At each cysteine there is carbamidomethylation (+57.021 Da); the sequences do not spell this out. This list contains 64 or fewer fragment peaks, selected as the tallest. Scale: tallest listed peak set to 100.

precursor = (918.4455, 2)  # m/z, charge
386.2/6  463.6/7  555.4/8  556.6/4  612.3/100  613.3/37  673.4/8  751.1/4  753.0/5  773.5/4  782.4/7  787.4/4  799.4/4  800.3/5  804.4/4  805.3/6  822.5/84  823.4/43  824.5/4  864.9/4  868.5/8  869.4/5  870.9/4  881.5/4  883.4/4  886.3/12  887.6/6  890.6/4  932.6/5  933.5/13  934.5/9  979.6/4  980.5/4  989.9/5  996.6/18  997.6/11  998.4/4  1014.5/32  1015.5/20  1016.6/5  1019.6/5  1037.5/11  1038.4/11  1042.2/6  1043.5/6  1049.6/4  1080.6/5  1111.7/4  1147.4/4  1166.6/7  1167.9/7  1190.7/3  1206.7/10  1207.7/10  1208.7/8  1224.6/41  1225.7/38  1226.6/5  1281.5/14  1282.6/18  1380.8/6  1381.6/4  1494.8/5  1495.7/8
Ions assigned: 386.2 y3 +VHM | 612.3 y5 +PE | 822.5 y7 +PI | 1037.5 y9 +SQ | 1166.6 y10 +E | 1281.5 y11 +D | 1380.8 y12 +V | 1494.8 y13 +N | 555.4 b5 | 799.4 b7 +DE | 886.3 b8 +S | 1014.5 b9 +Q | 1224.6 b11 +PI | 933.5 y8-NH3 | 1019.6 y9-H2O | 782.4 b7-NH3 | 868.5 b8-H2O | 996.6 b9-H2O | 1206.7 b11-H2O | 1207.7 b11-NH3 | 613.3 y5 isotope | 823.4 y7 isotope | 934.5 y8-NH3 isotope | 997.6 b9-H2O isotope | 1015.5 b9 isotope | 1208.7 b11-NH3 isotope | 1225.7 b11 isotope | 1381.6 y12 isotope
Leading candidate: DLINVDESQPIPEVHM (prob. 99%)
Modified residues: none
Error: -0.4 ppm
Cleavages seen: 9 of 15
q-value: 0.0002
Protein: Sterol-4-alpha-carboxylate 3-dehydrogenase erg26, decarboxylating (erg26, O43050)
Position in protein: 126-141

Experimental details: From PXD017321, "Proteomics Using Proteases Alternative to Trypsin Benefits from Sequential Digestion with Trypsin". The sample material stems from Schizosaccharomyces pombe OY26. Sample details: strain: oy26; material: whole cell lysate; extract: in-gel digest with AspN. The protein sample was treated with Asp-N for digestion. MS/MS on LTQ Orbitrap Elite, fragmentation by CID. MS2 resolution: low (0.5 m/z tolerance).